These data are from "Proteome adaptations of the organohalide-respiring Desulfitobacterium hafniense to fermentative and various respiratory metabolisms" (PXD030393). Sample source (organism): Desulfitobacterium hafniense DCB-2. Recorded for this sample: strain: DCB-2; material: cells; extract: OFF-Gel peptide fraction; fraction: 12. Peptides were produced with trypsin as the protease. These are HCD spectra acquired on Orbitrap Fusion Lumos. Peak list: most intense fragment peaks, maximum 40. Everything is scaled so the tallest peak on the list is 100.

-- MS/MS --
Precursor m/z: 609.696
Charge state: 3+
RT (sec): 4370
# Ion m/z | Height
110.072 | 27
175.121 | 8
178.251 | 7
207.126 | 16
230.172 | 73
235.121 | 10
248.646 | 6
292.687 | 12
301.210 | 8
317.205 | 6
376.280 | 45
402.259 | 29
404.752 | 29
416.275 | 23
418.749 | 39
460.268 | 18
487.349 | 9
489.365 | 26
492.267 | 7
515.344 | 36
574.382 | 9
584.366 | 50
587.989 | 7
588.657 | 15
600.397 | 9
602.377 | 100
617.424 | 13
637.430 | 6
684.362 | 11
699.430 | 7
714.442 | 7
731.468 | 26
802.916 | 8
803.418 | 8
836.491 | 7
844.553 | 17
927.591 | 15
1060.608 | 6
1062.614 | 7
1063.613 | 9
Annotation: 376.280 y1, 489.365 y2, 617.424 y3, 731.468 y4, 844.553 y5, 301.210 b1, 402.259 b2, 515.344 b3, 602.377 b4, 699.430 b5, 836.491 b6, 418.749 b6 2+, 492.267 b7 2+, 600.397 y3-NH3, 714.442 y4-NH3, 927.591 y6-CH4SO, 584.366 b4-H2O, 487.349 a3, 574.382 a4, 207.126 PH-CO internal, 235.121 PH internal, 110.072 immonium H, 230.172 tag ion
Plausible peptides:
* [TMT6plex]-ATISPHM[Oxidation]LNQLK[TMT6plex], probability 0.99
Modified residues: a TMT 6/10/11-plex tag on the N-terminus, oxidation on M7 and a TMT 6/10/11-plex tag on K12 | Formula: C75[13C]8H141N19[15N]2O22S | Theoretical neutral mass: 1826.0490 Da | Intensity explained: 76% | Cleavages seen: 11 of 11 | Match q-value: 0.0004 | Species: Desulfitobacterium hafniense | Precursor neutral mass: 1826.066 Da | Residues whose order the peaks leave open: none